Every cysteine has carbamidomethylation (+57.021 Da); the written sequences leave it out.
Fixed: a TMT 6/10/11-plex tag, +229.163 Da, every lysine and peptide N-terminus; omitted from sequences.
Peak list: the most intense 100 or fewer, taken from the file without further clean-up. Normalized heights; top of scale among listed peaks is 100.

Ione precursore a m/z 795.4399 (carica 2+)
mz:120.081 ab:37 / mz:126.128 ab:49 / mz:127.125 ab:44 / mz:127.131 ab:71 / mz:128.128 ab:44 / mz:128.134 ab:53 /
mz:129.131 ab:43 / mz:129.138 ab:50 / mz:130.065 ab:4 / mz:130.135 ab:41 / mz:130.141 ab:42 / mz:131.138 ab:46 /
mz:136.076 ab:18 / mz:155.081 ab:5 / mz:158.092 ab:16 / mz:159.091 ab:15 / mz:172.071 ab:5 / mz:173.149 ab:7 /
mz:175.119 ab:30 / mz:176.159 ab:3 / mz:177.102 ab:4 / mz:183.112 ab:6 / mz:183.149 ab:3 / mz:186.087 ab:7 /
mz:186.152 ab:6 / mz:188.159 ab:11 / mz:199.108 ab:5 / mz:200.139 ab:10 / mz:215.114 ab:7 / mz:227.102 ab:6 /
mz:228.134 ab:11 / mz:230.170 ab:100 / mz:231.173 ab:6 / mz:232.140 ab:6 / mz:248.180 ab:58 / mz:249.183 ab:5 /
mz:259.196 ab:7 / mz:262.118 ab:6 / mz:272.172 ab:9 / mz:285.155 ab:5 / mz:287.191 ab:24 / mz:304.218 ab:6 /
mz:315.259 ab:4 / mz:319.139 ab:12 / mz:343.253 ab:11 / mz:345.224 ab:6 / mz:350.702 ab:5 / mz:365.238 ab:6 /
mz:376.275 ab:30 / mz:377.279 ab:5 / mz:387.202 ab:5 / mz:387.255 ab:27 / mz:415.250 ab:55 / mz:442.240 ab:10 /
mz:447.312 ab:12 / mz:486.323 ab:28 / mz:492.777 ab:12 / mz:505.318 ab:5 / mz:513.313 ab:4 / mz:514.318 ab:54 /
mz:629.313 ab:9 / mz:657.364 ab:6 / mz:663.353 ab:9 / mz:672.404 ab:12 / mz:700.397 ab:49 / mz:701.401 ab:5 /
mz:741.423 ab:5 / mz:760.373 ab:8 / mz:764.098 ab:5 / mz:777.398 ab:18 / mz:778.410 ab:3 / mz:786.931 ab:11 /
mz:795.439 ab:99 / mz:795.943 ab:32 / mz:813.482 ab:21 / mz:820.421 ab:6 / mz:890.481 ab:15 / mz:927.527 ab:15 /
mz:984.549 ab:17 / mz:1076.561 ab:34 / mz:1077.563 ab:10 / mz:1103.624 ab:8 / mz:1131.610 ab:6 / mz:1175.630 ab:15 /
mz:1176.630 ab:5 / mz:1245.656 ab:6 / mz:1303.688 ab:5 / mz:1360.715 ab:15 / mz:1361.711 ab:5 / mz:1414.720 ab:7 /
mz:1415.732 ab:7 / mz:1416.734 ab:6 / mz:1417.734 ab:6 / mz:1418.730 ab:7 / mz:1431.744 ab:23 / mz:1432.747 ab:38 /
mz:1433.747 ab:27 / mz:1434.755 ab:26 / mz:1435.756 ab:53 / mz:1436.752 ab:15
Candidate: GQVWINGFNLGR (high)
Mods: only the fixed ones | Chemical formula: C70[13C]4H113N20[15N]O18 | Theoretical neutral mass: 1588.8677 Da | Precursor mass error: -1.5 ppm | Explained intensity: 72% | Cleavages seen: 11 of 11 | Observed mass: 1588.865 Da
Peak labels: 230.17 [whole tag], 795.44 [prec++], 127.13 [reporter], 415.25 [b2+], 514.32 [b3+], 128.13 [reporter], 129.14 [reporter], 126.13 [reporter], 700.40 [b4+], 131.14 [reporter], 127.13 [reporter], 128.13 [reporter], 129.13 [reporter], 130.14 [reporter], 130.14 [reporter], 120.08 [imm. F], 1076.56 [y9+], 795.94 [prec++ M+1], 175.12 [y1+], 486.32 [a3+], 387.26 [a2+], 287.19 [b1+], 813.48 [b5+], 777.40 [y7+], 984.55 [b7+], 158.09 [y1-NH3+], 890.48 [y8+], 1175.63 [y10+], 927.53 [b6+], 159.09 [imm. W], 672.40 [a4+], 319.14 [int NGF], 228.13 [int QV], 786.93 [prec-NH3++], 442.24 [y4-NH3+], 200.14 [int QV-CO], 1077.56 [y9+ M+1], 663.35 [y6+], 760.37 [y7-NH3+], 1103.62 [a8+], 259.20 [a1+], 215.11 [y2-NH3+], 262.12 [int FN], 231.17 [whole tag M+1], 1131.61 [b8+], 232.14 [y2+], 1245.66 [b9+], 345.22 [y3+], 701.40 [b4+ M+1], 285.16 [int ING], 1176.63 [y10+ M+1], 1303.69 [y11+], 172.07 [int NG]

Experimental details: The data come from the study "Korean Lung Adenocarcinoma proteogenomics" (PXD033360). Sample origin: Homo sapiens. Experimental condition: material: lung tissue; clinical group: never-smoker lung adenocarcinoma without EGFR or ALK alteration; extract: tryptic peptides, high-pH reversed-phase fraction, global proteome; fraction: 21. Digestion protease: trypsin. Mass spectrometer: Q Exactive. Fragmentation method: HCD.